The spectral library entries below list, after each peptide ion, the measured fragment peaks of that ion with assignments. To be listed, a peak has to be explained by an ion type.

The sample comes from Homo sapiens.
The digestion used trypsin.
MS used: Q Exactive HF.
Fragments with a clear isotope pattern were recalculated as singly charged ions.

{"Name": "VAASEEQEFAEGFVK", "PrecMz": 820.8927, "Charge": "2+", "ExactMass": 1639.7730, "data": {"147.113": [28.0, "y1"], "159.077": [22.5, "int AS"], "171.112": [100.0, "b2"], "187.070": [15.0, "int EG"], "217.082": [19.1, "int SE"], "242.148": [25.4, "b3"], "246.180": [20.2, "y2"], "450.271": [52.3, "y4"], "579.316": [24.5, "y5"], "650.347": [46.4, "y6"], "797.415": [59.1, "y7"], "926.458": [20.8, "y8"], "1037.486": [26.8, "y9-NH3"], "1054.500": [15.9, "y9"], "1183.565": [17.6, "y10"], "1399.624": [24.4, "y12"]}}
Estimated confidence: 0.99